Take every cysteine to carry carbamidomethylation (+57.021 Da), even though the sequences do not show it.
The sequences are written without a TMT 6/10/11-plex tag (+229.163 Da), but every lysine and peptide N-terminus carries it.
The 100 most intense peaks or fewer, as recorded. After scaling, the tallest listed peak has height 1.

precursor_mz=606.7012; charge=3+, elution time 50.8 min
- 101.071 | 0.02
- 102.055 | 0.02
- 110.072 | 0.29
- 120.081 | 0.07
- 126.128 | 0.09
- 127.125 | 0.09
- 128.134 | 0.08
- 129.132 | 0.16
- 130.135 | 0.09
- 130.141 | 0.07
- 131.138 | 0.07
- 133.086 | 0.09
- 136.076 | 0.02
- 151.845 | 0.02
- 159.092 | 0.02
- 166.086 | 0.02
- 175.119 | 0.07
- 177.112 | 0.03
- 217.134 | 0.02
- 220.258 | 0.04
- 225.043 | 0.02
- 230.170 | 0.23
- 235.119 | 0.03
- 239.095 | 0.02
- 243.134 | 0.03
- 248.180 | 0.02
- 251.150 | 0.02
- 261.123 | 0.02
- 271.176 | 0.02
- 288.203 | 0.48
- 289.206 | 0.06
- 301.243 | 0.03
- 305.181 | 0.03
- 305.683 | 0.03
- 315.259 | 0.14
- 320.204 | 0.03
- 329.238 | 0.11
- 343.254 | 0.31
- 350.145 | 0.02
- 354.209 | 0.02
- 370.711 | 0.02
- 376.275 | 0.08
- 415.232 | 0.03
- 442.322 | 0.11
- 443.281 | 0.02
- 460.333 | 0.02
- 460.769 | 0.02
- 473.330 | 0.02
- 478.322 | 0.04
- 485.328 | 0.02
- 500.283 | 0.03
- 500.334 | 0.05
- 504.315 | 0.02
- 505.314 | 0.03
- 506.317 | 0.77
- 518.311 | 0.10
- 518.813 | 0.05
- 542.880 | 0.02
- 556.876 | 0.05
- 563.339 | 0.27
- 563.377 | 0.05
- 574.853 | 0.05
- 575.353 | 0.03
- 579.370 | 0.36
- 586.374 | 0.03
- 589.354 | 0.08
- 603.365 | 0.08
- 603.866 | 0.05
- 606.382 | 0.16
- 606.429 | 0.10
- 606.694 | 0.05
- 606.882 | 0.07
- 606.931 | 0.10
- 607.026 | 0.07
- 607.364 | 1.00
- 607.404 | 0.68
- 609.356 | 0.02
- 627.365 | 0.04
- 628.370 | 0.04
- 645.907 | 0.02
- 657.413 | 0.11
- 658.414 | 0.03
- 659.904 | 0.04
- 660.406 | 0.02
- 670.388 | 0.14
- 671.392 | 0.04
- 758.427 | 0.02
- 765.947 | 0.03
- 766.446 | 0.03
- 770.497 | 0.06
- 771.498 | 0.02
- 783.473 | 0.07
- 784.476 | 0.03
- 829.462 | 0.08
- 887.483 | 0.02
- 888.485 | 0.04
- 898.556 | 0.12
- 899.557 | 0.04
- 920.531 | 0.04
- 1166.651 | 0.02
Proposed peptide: AALTALQHLGIPDIR (almost certain, 99%)
Calculated mass: 1817.0726 Da
Mass error: +5.0 ppm
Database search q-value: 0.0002
Source protein: Shikimate dehydrogenase (NADP(+)) (aroE, A0ABX6NK50)
Precursor neutral mass: 1817.082 Da
Residues the ladder does not order: A1-L3, P12-D13
What each peak is: imm Q at 101.071, imm H at 110.072, tag reporter at 126.128, tag reporter at 127.125, tag reporter at 128.134, tag reporter at 129.132, tag reporter at 130.135, tag reporter at 130.141, tag reporter at 131.138, y1 at 175.119, intact tag at 230.170, y2-NH3 at 271.176, y2 at 288.203, y2 isotope at 289.206, y8++ at 460.769, b3 at 485.328, y4 at 500.283, b8++ at 518.311, b8++ isotope at 518.813, b9++ at 574.853, b9++ isotope at 575.353, b4 at 586.374, b10++ at 603.365, b10++ isotope at 603.866, precursor+++ at 606.694, precursor+++ isotope at 607.026, b5 at 657.413, b5 isotope at 658.414, b11++ at 659.904, b11++ isotope at 660.406, y6 at 670.388, y6 isotope at 671.392, b13++ at 765.947, y7-NH3 at 766.446, b6 at 770.497, b6 isotope at 771.498, y7 at 783.473, y7 isotope at 784.476, b7 at 898.556, b7 isotope at 899.557, y8 at 920.531

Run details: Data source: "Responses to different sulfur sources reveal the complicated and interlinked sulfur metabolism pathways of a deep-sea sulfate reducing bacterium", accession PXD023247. The sample is from Oceanidesulfovibrio marinus. The sample: run type: fraction series; strain: CS1; material: cells. enzyme=trypsin. The spectra come from Q Exactive Plus, and fragmentation was by HCD.